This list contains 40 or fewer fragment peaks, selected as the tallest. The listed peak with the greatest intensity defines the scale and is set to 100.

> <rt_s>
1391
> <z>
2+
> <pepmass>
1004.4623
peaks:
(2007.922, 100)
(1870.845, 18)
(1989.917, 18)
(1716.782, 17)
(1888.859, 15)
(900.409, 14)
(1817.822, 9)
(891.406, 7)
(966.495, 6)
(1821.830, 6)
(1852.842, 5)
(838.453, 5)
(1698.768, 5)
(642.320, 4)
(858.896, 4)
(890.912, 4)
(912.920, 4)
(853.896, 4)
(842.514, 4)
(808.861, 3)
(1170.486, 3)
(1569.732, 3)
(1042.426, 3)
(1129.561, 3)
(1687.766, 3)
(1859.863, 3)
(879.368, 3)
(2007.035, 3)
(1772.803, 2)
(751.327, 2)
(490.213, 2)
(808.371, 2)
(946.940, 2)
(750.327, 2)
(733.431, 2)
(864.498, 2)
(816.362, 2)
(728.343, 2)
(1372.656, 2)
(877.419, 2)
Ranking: {"SVDPSRPVQYEGGGADTTAT": 0.99}
Calculated mass: 2006.9181 Da | Intensity explained: 76% | Cleavages seen: 12 of 19 | Neutral mass: 2006.910 Da | Peptide ends: one end was not made by the enzyme | Residues the ladder does not order: S1-V2, P4-R6, P7-V8, G14-D16
Labelled peaks: 2007.92 (parent), 1870.85 (b19-18), 1716.78 (b17), 1888.86 (b19), 900.41 (b18-18^2), 1817.82 (b18), 966.50 (b9), 1821.83 (y18), 838.45 (b8), 1698.77 (b17-18), 642.32 (b6), 858.90 (b17^2), 853.90 (y17^2), 1170.49 (y12), 1042.43 (y11), 1129.56 (b10), 879.37 (y10), 490.21 (y5-18), 808.37 (b16^2), 750.33 (y9), 1372.66 (b13)

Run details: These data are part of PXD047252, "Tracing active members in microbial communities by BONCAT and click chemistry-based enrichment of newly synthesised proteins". The study's record names Saccharomyces cerevisiae and Escherichia coli str. K-12 substr. W3110. Sample conditions: extract: newly synthesised protein eluate (amino acid-blocked streptavidin beads). Peptides were generated by digestion with trypsin. The peptides were measured on Bruker Daltonics timsTOF series.